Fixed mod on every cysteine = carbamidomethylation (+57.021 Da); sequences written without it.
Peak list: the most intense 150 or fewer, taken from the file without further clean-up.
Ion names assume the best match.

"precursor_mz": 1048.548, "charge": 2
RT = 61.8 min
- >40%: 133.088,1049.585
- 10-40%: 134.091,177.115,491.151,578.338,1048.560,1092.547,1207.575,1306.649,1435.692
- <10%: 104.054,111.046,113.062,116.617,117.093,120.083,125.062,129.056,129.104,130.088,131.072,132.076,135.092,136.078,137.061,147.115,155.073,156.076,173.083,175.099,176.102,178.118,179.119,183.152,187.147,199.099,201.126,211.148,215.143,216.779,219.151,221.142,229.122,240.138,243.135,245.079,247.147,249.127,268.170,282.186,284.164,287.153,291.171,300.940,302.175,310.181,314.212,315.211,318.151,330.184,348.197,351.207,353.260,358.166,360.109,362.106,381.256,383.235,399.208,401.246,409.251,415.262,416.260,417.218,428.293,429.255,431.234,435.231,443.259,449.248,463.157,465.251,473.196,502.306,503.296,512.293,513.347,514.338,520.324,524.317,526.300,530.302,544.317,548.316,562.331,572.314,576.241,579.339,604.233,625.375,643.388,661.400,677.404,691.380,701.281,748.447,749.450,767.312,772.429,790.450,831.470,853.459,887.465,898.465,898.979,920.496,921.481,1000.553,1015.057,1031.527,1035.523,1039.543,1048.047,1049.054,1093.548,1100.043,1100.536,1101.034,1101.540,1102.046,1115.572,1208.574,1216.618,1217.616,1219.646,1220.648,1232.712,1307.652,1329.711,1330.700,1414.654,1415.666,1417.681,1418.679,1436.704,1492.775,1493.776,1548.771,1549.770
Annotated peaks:
y1: 147.12
y3: 351.21
y4: 465.25
y5: 578.34
y6: 677.40
y7: 748.45
y9: 920.50
y10: 1035.52
y11: 1092.55
y12: 1207.58
y13: 1306.65
y14: 1435.69
y15: 1548.77
b2: 247.15
b3: 348.20
b4: 435.23
b5: 548.32
b6: 661.40
b7: 790.45
y1-H2O: 129.10
y1-NH3: 130.09
y14-H2O: 1417.68
b3-H2O: 330.18
b4-H2O: 417.22
b5-H2O: 530.30
b6-H2O: 643.39
b7-H2O: 772.43
a2: 219.15
p-H2O++: 1039.54
internal TSL-H2O: 284.16
internal TSL: 302.18
internal SLL: 314.21
internal TSLL: 415.26
internal SLLE: 443.26
internal FTSL: 449.25
imm F: 120.08
y5 isotope: 579.34
y7 isotope: 749.45
y11 isotope: 1093.55
y12 isotope: 1208.57
y13 isotope: 1307.65
y14-H2O isotope: 1418.68
y14 isotope: 1436.70
y15 isotope: 1549.77
Leading candidate: VFTSLLEVDGDGDAVLNGFK, 99%
PTMs: none
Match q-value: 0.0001
Precursor neutral mass: 2095.081 Da

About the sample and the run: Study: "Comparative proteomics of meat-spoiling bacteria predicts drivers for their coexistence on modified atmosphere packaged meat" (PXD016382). The sample: material: bacterial cells; medium: meat simulation medium; time: exponential growth phase. Protease for the digest: trypsin. Instrument used: Q Exactive HF-X. Fragmentation used: HCD.